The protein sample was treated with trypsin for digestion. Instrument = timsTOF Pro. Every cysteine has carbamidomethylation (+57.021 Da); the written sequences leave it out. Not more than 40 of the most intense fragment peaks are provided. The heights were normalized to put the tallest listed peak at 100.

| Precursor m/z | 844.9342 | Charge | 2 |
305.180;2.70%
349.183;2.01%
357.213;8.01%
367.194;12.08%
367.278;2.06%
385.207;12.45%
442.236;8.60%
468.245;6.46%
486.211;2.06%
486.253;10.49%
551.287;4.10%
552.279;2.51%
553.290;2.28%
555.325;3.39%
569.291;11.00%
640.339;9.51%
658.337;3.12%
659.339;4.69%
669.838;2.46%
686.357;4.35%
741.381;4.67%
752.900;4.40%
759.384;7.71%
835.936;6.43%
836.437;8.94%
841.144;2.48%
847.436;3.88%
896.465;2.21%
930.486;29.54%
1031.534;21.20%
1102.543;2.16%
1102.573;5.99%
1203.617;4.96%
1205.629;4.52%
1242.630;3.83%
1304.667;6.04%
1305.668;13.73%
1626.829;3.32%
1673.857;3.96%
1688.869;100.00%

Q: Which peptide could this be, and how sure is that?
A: SPTVTTATPFMIHTGK
P(correct): 0.99

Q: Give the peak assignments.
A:
- y(3), 305.18
- y(4), 442.24
- y(5), 555.33
- y(6), 686.36
- y(8), 930.49
- y(9), 1031.53
- y(10), 1102.57
- y(11), 1203.62
- y(12), 1304.67
- y(14)^2+, 752.90
- b(4), 385.21
- b(5), 486.25
- b(7), 658.34
- b(8), 759.38
- b(4)-18, 367.19
- b(5)-18, 468.25
- b(6)-18, 569.29
- b(7)-18, 640.34
- b(8)-18, 741.38
- a(4), 357.21
- precursor-18^2+, 835.94
- precursor-17^2+, 836.44
- precursor, 1688.87

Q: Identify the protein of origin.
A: Copper-binding protein MbnP-like domain-containing protein (SAMN05444388_102587, A0A1M5JL08), residues 168 to 183.

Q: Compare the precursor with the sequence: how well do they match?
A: Error -3.8 ppm vs. calculated m/z 844.9374.